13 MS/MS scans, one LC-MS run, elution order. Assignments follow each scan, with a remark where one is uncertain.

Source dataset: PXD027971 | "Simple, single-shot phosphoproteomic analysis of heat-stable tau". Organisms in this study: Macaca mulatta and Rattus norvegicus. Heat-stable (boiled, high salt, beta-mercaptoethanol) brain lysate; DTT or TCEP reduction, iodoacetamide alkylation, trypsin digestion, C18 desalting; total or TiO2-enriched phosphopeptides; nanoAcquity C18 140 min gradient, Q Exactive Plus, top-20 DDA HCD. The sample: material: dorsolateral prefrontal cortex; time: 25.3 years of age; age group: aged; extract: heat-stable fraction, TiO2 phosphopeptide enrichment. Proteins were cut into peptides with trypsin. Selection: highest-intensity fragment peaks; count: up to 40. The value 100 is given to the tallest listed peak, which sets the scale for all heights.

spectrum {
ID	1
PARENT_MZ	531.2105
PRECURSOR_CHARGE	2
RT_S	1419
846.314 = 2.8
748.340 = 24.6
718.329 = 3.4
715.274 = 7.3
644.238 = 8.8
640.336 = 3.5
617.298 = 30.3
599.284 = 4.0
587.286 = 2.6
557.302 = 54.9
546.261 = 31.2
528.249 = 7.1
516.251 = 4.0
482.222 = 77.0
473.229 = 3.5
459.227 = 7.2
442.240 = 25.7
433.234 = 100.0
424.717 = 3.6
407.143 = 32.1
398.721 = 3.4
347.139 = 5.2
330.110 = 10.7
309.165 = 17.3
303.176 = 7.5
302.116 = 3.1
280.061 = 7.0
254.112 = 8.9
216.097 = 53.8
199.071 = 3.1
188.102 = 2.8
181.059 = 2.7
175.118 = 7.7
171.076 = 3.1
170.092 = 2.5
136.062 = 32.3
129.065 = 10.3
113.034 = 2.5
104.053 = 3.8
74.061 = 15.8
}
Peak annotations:
74.061,a1
104.053,imm(M)
175.118,y1
188.102,a2
199.071,b2-NH3
216.097,b2
303.176,y2
330.110,b3-NH3
347.139,b3
459.227,y4-H3PO4
482.222,precursor-H3PO4++
546.261,y5-H3PO4
617.298,y6-H3PO4
644.238,y5
715.274,y6
748.340,y7-H3PO4
846.314,y7
Match: TNMASS(+79.97)SQR
Estimated confidence: 0.50
Alternative assignments: TNMASSS(+79.97)QR (confidence 0.35); TNMAS(+79.97)SSQR (confidence 0.15)

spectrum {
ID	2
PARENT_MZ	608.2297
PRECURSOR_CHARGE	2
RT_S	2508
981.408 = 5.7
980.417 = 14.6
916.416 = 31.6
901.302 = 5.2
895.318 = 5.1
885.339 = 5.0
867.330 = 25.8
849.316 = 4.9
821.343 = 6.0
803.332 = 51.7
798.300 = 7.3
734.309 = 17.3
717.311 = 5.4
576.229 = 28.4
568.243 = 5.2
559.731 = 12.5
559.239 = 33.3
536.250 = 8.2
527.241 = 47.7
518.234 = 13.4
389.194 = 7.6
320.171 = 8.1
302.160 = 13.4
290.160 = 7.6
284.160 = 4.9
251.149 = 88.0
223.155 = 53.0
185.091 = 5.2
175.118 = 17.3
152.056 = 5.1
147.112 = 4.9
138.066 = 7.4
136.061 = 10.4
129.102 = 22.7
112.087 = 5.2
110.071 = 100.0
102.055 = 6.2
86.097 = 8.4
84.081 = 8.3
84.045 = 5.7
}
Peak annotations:
84.045,imm(E-H2O)
86.097,imm(L/I)
102.055,imm(E)
110.071,imm(H)
112.087,imm(R-NH3)
175.118,y1
223.155,a2
251.149,b2
320.171,b3-H3PO4
389.194,y3-CH4SO
536.250,b5-H3PO4
559.239,precursor-H3PO4++
576.229,precursor-CH4SO++
734.309,y6-CH4SO
798.300,y6
867.330,y7-H3PO4
980.417,y8-H3PO4
Match: HLS(+79.97)SEEMM(+15.99)R
Estimated confidence: 0.45
Alternative assignments: HLS(+79.97)SEEM(+15.99)MR (confidence 0.45); HLSS(+79.97)EEMM(+15.99)R (confidence 0.05)

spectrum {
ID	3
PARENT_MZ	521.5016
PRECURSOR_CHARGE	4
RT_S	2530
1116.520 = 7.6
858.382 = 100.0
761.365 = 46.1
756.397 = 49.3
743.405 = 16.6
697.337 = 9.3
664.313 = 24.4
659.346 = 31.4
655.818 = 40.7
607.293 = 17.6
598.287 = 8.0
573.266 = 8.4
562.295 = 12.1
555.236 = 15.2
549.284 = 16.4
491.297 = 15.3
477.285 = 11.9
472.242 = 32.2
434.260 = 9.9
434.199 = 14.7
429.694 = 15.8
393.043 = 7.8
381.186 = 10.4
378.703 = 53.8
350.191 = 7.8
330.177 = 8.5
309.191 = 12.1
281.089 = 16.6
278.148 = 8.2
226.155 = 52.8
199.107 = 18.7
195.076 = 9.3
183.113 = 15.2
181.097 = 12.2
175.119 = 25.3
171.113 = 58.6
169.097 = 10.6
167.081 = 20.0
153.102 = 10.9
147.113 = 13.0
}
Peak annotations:
169.097,int. PA
171.113,a2
175.119,y1
181.097,b2-H2O
199.107,b2
226.155,int. PK
278.148,b3-H2O
330.177,y6++
378.703,y7++
434.199,y4
491.297,int. PPAPK
555.236,int. PPSSGE
562.295,y5
598.287,y12-H2O++
607.293,y12++
655.818,y13++
659.346,y6
697.337,y14-H3PO4++
756.397,y7
1116.520,y11
Match: TPPAPKT(+79.97)PPSSGEPPKSGDR
Estimated confidence: 0.90
Mass error: -0.5 ppm
Matched intensity: 54%
Residues the ladder does not order: T1-P2, P3-T7, S10-E13, S17-D19

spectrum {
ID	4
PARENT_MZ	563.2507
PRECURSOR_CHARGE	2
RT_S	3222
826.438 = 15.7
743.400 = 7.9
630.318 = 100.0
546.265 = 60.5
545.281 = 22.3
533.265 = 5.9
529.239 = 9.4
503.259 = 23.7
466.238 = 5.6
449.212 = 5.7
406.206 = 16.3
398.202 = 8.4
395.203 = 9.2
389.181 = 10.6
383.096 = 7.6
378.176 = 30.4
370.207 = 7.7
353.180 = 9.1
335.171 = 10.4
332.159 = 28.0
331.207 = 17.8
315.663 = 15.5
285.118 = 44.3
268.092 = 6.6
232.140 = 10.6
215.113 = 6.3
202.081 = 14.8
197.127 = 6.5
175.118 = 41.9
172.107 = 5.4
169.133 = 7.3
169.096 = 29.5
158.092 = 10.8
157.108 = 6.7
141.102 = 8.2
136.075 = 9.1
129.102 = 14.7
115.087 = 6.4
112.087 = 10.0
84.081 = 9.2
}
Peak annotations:
112.087,imm(R-NH3)
157.108,y1-H2O
158.092,y1-NH3
175.118,y1
202.081,b2
215.113,y2-NH3
232.140,y2
285.118,b3-H3PO4
315.663,y6++
331.207,y3
383.096,b3
398.202,b4-H3PO4
533.265,y5
630.318,y6
743.400,y7
826.438,y8-H3PO4
Match: SNT(+79.97)LPSDVGR
Estimated confidence: 0.99
Mass error: +0.5 ppm
Matched intensity: 48%
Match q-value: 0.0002
Residues the ladder does not order: S1-N2, S6-D7

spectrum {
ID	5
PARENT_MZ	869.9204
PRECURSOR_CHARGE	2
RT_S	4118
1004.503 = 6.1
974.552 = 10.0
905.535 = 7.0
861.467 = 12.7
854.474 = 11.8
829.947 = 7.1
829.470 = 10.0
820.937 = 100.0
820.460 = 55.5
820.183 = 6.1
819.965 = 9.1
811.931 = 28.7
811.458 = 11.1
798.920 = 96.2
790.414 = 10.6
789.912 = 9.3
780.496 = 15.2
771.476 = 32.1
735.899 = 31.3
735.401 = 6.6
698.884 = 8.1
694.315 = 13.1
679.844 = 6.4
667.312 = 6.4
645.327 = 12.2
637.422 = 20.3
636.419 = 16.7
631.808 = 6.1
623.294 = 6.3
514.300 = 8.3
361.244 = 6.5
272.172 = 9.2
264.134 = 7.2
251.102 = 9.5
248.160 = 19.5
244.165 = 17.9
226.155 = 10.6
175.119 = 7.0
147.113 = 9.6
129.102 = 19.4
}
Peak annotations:
129.102,y1-H2O
147.113,y1
248.160,y2
361.244,y3
667.312,b7-H3PO4
735.899,y15++
820.937,precursor-H3PO4++
861.467,y9
974.552,y10
Match: TS(+79.97)PGRADLPGSSATLTK
Estimated confidence: 0.65
Alternative assignments: T(+79.97)SPGRADLPGSSATLTK (confidence 0.25)
Species: Macaca mulatta

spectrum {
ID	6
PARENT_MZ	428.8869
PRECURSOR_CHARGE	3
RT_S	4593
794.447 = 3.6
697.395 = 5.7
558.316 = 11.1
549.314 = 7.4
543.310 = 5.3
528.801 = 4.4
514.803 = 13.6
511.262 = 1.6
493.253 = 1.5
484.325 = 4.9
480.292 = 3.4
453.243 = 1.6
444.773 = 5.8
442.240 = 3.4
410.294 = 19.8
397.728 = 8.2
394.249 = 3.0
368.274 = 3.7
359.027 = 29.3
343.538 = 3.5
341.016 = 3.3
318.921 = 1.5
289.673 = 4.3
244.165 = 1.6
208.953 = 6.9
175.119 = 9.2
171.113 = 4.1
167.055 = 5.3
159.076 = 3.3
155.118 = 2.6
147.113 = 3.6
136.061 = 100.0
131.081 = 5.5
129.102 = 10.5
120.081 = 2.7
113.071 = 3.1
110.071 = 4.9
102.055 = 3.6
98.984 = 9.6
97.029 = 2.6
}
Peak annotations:
120.081,imm(F)
131.081,a2
159.076,b2
175.119,y1
394.249,y6++
444.773,y7++
480.292,y8++
484.325,y4
514.803,y9-H3PO4++
558.316,y10-H3PO4++
Match: ASS(+79.97)ATFRPVIR
Estimated confidence: 0.99
Mass error: +0.1 ppm
Matched intensity: 19%
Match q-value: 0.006
Residues the ladder does not order: A1-S2, F6-R7, P8-I10

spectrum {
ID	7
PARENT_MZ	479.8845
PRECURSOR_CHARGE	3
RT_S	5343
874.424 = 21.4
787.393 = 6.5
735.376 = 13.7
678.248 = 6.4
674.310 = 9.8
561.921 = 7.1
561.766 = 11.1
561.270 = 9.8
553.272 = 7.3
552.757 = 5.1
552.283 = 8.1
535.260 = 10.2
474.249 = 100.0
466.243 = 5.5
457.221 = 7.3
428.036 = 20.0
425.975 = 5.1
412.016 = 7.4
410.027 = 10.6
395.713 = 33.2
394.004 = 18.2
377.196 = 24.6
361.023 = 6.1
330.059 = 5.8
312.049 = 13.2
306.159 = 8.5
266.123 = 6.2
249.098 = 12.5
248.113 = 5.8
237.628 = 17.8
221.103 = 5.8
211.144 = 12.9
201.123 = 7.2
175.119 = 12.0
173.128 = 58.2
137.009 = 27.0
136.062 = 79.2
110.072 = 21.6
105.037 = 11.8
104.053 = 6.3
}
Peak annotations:
104.053,imm(M)
110.072,imm(H)
173.128,a2
175.119,y1
201.123,b2
237.628,y4++
266.123,int. QH
306.159,y2
377.196,y3
457.221,y4-NH3
466.243,b4
474.249,y4
535.260,b5-H2O
553.272,b5
674.310,y6-H3PO4
735.376,b7-H3PO4
787.393,y7-H3PO4
874.424,y8-H3PO4
Match: SIQHSIS(+79.97)MPAMR
Estimated confidence: 0.98
Mass error: +0.8 ppm
Matched intensity: 52%
Residues the ladder does not order: S1-I2, Q3-H4, I6-M8

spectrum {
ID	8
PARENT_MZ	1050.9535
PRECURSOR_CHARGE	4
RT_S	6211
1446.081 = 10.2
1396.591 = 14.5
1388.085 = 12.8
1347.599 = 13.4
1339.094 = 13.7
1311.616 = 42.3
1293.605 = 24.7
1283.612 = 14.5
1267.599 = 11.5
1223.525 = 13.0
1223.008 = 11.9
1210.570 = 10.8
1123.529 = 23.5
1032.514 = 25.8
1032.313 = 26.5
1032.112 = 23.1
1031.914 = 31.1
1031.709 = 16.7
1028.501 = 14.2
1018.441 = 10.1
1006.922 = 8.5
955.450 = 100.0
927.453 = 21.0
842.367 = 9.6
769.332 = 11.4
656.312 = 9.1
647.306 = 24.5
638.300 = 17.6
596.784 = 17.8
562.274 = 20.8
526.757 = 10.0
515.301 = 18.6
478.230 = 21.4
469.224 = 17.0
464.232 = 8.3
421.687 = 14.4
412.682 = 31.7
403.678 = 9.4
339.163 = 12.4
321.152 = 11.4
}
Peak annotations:
412.682,b8-H2O++
421.687,b8++
469.224,b9-H2O++
478.230,b9++
515.301,y4
526.757,b10++
562.274,b11++
596.784,b12-H2O++
647.306,b13-H2O++
656.312,b13++
769.332,y6
842.367,b8
927.453,a9
955.450,b9
1006.922,y18-NH3++
1123.529,b11
1210.570,b12
1223.008,y23-H3PO4++
1293.605,b13-H2O
1311.616,b13
1396.591,y26-H3PO4++
Match: SRGEHSSTLPASTPSYTSGTS(+79.97)PTSLSSLEEDSDS(+79.97)SPSRR
Estimated confidence: 0.15
Alternative assignments: SRGEHSSTLPASTPSYTSGTSPT(+79.97)SLSSLEEDSDSS(+79.97)PSRR (confidence 0.10); SRGEHSSTLPASTPSYTS(+79.97)GTSPTSLSSLEEDSDS(+79.97)SPSRR (confidence 0.05)

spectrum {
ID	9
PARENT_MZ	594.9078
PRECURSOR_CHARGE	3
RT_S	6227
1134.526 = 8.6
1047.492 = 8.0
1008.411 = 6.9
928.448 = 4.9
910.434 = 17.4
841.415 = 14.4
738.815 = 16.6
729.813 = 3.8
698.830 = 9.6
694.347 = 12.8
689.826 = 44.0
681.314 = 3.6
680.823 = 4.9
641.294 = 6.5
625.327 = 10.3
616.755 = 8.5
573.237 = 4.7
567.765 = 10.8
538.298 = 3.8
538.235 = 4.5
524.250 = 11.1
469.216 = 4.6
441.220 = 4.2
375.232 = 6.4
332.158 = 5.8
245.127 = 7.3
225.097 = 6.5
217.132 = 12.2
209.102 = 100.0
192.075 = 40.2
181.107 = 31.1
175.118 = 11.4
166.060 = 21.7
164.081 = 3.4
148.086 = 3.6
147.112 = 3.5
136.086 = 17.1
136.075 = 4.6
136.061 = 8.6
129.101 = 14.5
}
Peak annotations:
136.075,imm(Y)
175.118,y1
181.107,a2
209.102,b2
217.132,int. PF-CO
225.097,int. SH
245.127,int. PF
332.158,int. PFS
375.232,y3
469.216,int. HPFS
538.298,y4
573.237,y9-H3PO4++
616.755,y10-H3PO4++
625.327,y5
694.347,y6-H3PO4
738.815,y12-H3PO4++
841.415,y7-H3PO4
1008.411,y8-H3PO4
Match: AHPFSHS(+79.97)FS(+79.97)SYSIR
Estimated confidence: 0.60
Alternative assignments: AHPFS(+79.97)HSFS(+79.97)SYSIR (confidence 0.35)

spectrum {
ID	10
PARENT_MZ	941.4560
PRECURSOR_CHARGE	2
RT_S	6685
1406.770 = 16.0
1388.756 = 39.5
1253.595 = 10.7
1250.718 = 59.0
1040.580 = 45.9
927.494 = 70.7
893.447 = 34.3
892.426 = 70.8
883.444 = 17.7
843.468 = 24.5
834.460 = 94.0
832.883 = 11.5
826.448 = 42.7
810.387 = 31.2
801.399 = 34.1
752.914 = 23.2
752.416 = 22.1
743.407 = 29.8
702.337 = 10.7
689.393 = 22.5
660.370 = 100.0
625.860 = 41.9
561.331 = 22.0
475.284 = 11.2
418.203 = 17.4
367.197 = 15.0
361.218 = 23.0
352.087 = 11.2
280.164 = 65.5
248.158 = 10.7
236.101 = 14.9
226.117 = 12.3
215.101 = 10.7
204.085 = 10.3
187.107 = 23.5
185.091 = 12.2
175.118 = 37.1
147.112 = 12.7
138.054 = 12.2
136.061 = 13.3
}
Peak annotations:
175.118,y1
185.091,int. PS
187.107,int. SV
280.164,b3-H3PO4
352.087,int. PSS(+79.97)
361.218,y3
367.197,b4-H3PO4
561.331,y5
625.860,y11++
660.370,y12-H3PO4++
689.393,y6
752.416,y14-H3PO4++
752.914,y14-H3PO4++ M+1
801.399,y14++
826.448,y7
927.494,y8
1040.580,y9
1250.718,y11
1406.770,y13-H3PO4
Match: S(+79.97)LPSS(+79.97)PLLTHQSISVR
Estimated confidence: 0.90
Mass error: +9.3 ppm
Matched intensity: 58%
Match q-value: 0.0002
Residues the ladder does not order: S1-L2, P3-S5, P6-L7, S12-I13, S14-V15

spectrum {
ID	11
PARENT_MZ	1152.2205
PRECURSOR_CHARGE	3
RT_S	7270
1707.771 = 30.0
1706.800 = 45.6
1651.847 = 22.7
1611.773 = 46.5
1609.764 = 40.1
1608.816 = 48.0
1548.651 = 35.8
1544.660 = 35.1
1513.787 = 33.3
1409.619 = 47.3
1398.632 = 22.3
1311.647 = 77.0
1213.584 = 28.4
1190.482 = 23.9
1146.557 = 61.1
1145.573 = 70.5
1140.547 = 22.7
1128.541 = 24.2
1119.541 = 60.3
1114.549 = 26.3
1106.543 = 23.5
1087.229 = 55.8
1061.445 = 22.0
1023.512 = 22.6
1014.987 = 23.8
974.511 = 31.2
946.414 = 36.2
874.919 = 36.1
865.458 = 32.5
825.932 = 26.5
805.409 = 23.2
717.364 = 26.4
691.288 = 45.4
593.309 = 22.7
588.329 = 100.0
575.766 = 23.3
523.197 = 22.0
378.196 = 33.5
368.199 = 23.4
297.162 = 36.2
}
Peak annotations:
297.162,b3-H3PO4
368.199,b4-H3PO4
378.196,y4
523.197,b5
588.329,y6
593.309,b7-H3PO4
691.288,b7
825.932,b18-H3PO4++
874.919,b18++
974.511,b21-H3PO4++
1014.987,b21-NH3++
1023.512,b21++
1106.543,b23-H3PO4++
1119.541,precursor-H3PO4+++
1128.541,y12-NH3
1140.547,b12
1145.573,y12
1311.647,y14-H3PO4
1409.619,y14
1513.787,b17-H3PO4
1608.816,y17-H3PO4
1611.773,b17
1706.800,y17
Match: RAS(+79.97)AGPAPGPVVTAEGLHPSLPS(+79.97)PTGNSTPLGSSK
Estimated confidence: 0.85
Mass error: +1.9 ppm
Matched intensity: 63%
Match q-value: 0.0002
Residues the ladder does not order: R1-G5, P6-A7, P8-V12, T13-L17, P19-L21, P22-S23, P24-T29, P30-L31, G32-K35

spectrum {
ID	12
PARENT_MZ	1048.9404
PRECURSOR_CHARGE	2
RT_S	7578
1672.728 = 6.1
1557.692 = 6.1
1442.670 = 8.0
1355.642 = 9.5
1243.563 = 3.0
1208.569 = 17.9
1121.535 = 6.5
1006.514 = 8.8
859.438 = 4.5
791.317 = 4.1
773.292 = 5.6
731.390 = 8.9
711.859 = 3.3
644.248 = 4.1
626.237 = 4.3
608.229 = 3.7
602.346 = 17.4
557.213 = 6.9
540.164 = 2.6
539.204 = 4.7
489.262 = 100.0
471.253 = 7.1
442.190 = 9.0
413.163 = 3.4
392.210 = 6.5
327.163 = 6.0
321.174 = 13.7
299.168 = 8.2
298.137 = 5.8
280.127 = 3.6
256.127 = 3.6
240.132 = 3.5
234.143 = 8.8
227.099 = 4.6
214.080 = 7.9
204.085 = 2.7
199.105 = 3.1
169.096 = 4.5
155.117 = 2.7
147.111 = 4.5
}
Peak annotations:
147.111,y1
169.096,int. PA
214.080,b3-H3PO4
234.143,y2
256.127,int. PAS
321.174,y3
327.163,b4-H3PO4
392.210,y4
442.190,b5-H3PO4
471.253,y5-H2O
489.262,y5
540.164,b5
557.213,b6-H3PO4
602.346,y6
644.248,b7-H3PO4
731.390,y7
791.317,b8-H3PO4
859.438,y8
1006.514,y9
1121.535,y10
1208.569,y11
1355.642,y12
1442.670,y13
1557.692,y14
1672.728,y15
Match: SGS(+79.97)LDDSFSDFQELPASSK
Estimated confidence: 0.70
Alternative assignments: S(+79.97)GSLDDSFSDFQELPASSK (confidence 0.25)

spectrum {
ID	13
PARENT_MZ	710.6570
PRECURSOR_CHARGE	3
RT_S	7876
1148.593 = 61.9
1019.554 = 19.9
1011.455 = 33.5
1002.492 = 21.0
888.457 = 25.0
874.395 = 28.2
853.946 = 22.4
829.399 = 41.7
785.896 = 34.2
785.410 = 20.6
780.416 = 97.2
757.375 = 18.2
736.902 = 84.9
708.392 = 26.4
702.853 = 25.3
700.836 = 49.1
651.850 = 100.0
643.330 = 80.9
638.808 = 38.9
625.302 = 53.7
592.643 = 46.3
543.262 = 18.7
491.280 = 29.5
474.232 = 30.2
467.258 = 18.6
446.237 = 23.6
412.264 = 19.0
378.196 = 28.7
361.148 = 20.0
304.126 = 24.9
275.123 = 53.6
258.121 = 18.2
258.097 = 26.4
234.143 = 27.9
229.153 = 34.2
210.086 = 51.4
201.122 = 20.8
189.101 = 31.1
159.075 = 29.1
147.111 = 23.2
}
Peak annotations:
147.111,y1
159.075,b2
201.122,int. IS
234.143,y2
378.196,y4
491.280,y5
651.850,y13-H3PO4++
700.836,y13++
708.392,y14-H3PO4++
736.902,y15-H3PO4++
757.375,y14++
780.416,y16-H3PO4++
785.896,y15++
829.399,y16++
853.946,y17-H3PO4++
888.457,y9-H3PO4
Match: ASS(+79.97)FSGISILTRGDS(+79.97)IGSSK
Estimated confidence: 0.35
Alternative assignments: ASS(+79.97)FSGIS(+79.97)ILTRGDSIGSSK (confidence 0.25); AS(+79.97)SFSGISILTRGDS(+79.97)IGSSK (confidence 0.10); ASS(+79.97)FSGISILT(+79.97)RGDSIGSSK (confidence 0.10)